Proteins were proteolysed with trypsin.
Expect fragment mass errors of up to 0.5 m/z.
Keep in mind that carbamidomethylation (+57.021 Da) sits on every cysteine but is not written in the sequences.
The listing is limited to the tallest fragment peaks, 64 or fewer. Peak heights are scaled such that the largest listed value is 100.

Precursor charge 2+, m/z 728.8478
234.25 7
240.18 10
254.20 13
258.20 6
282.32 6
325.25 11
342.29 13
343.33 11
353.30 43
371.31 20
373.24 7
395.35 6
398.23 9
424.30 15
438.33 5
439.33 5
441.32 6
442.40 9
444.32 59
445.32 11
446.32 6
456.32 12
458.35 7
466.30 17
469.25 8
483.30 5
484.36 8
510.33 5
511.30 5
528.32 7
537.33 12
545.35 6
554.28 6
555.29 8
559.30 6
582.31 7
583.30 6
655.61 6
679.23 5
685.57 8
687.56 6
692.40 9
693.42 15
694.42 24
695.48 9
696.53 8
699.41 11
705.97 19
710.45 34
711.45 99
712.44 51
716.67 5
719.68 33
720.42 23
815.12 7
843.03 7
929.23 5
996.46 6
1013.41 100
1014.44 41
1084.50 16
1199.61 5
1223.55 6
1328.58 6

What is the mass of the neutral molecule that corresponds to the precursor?
Evaluating 2 × (m/z − 1.00728) gives 1455.681 Da.

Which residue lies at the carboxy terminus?
Lysine, written K.

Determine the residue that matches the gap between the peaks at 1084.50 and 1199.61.
The spacing of 115.11 matches aspartate (D), whose residue mass is 115.03.

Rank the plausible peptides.
KEDAPNNEDPLSK
Confidence in the match: almost certain
Alternatives: -

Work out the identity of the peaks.
234.25 -> y2, 240.18 -> b2-H2O, 258.20 -> b2, 373.24 -> b3, 444.32 -> y4, 445.32 -> y4 13C, 559.30 -> y5, 719.68 -> precursor-H2O²⁺, 1013.41 -> y9 or b9, 1084.50 -> y10, 1199.61 -> y11, 1223.55 -> b11, 1328.58 -> y12

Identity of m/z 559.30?
m/z 559.30 is y5: the last 5 residues (DPLSK), charge 1+.